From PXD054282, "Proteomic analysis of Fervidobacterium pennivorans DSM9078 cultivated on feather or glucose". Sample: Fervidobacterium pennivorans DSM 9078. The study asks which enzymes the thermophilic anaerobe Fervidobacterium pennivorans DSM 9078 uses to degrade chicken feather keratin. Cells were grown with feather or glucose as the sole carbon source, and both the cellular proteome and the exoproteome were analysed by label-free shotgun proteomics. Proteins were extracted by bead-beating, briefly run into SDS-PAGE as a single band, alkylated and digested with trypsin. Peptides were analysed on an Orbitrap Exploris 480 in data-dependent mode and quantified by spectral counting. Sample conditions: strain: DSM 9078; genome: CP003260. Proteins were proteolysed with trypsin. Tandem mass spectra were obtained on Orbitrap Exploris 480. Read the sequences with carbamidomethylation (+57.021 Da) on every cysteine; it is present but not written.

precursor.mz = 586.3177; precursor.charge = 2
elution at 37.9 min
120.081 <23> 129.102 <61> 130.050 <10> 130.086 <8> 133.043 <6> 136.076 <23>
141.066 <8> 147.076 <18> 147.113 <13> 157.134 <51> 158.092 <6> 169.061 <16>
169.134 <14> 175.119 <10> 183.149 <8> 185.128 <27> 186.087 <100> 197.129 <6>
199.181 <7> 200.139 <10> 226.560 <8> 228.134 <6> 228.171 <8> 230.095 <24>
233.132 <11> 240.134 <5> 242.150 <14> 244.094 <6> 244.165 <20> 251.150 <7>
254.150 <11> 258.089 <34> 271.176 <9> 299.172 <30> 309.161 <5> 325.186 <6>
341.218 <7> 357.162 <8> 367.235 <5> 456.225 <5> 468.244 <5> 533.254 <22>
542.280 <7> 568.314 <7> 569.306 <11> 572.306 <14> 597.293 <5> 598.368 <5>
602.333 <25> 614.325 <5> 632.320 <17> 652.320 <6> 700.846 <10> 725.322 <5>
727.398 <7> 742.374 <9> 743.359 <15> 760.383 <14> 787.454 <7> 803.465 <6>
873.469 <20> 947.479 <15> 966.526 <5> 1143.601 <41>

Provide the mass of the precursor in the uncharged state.
A neutral mass of 1170.621 Da follows from (m/z − 1.00728) × 2.

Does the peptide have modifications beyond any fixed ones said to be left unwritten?
None to report.

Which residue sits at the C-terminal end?
Glutamine (Q)

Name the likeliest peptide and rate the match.
ANILQVKEEQ - 99%

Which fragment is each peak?
y1 at 147.076; y4 at 533.254; y5 at 632.320; y6 at 760.383; y7 at 873.469; b2 at 186.087; b3 at 299.172; y1-NH3 at 130.050; y6-H2O at 742.374; y6-NH3 at 743.359; b2-NH3 at 169.061; a2 at 158.092; a3 at 271.176; int. NIL at 341.218